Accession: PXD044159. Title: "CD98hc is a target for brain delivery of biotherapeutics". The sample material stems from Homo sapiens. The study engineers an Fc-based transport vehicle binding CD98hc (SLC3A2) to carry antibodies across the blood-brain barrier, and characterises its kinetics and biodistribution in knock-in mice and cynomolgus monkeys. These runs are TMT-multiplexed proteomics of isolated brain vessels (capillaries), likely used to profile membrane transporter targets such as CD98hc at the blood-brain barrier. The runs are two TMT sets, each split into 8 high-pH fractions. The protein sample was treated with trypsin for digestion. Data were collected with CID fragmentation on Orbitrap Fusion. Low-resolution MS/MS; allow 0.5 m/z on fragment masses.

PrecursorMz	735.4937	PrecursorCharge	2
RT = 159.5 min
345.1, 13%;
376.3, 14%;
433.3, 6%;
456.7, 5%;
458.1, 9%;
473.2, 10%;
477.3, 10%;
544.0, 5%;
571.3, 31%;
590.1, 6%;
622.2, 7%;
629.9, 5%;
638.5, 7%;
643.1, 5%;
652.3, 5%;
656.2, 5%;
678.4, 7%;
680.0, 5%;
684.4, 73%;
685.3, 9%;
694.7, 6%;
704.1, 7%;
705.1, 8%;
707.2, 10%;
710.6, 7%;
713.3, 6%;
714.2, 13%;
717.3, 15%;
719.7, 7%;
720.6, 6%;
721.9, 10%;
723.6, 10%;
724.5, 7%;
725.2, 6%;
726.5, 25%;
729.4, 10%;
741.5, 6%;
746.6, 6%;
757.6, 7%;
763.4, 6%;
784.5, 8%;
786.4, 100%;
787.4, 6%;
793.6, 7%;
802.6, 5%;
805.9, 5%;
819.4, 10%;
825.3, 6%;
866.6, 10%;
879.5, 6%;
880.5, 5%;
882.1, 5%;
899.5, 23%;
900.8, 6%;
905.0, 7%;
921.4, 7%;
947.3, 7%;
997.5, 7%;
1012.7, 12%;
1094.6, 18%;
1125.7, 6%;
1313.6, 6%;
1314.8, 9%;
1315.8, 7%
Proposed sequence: [TMT6plex]-DILLPVITK[TMT6plex] - 0.90
Modifications: a TMT 6/10/11-plex tag on the N-terminus and a TMT 6/10/11-plex tag on K9
Calculated mass: 1468.9634 Da
Precursor mass error: +6.4 ppm
Matched intensity: 51%
Bond coverage: 7 of 8
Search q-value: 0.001
Source protein: Dedicator of cytokinesis protein 2 (DOCK2, Q92608)
Residues: 855-863
Protein's organism: Homo sapiens
Measured neutral mass: 1468.973 Da
Order not fixed by the main ion series: P5-V6
Interpreted peaks: 376.3 = y1; 477.3 = y2; 786.4 = y5; 899.5 = y6; 1012.7 = y7; 1125.7 = y8; 345.1 = b1; 458.1 = b2; 571.3 = b3; 684.4 = b4; 880.5 = b6; 1094.6 = b8; 763.4 = b5-H2O; 726.5 = precursor-H2O^2; 685.3 = b4 iso1; 787.4 = y5 iso1